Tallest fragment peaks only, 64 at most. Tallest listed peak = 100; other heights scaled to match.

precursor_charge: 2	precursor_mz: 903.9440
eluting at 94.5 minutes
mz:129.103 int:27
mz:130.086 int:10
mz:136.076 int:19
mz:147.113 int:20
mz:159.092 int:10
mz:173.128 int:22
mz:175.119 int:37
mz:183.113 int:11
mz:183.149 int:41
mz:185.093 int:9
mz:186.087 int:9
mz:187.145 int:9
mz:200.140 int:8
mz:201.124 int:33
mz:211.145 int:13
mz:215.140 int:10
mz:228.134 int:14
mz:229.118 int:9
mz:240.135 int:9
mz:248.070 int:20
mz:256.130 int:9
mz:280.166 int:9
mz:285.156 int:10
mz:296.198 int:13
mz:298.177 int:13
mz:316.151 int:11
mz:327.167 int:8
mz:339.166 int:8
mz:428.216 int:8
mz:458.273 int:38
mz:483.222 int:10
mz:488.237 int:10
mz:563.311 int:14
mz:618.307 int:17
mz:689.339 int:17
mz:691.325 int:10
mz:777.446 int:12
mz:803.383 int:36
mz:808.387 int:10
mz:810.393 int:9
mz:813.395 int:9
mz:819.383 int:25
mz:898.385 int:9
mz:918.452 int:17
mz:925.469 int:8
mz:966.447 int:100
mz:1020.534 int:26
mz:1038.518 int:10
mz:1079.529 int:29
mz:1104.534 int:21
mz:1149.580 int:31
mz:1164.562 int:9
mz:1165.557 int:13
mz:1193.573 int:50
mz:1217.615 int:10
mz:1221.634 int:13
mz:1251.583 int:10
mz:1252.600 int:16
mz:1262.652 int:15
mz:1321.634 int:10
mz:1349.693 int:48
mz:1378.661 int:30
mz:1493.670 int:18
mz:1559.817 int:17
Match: SC[Carbamidomethyl]PISLENETISTLSR (highly likely, 90%)
Calculated monoisotopic mass: 1805.8829 Da; Mass error: -5.2 ppm; Cleavages seen: 8 of 15; Organism: Mus musculus; Order not fixed by the main ion series: S1-C2, P3-I4, N8-E9, T10-I11, S12-S15
Peak identities: y1+ at 175.12, y5+ at 563.31, y7+ at 777.45, y9+ at 1020.53, y10+ at 1149.58, y11+ at 1262.65, y12+ at 1349.69, y14+ at 1559.82, b2+ at 248.07, y4-H2O+ at 458.27, int PIS-H2O at 280.17, int PIS at 298.18

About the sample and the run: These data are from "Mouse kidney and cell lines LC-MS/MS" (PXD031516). The material is from Mus musculus. Recorded for this sample: genotype: wild type. Digestion was done with trypsin. MS/MS fragmentation: HCD.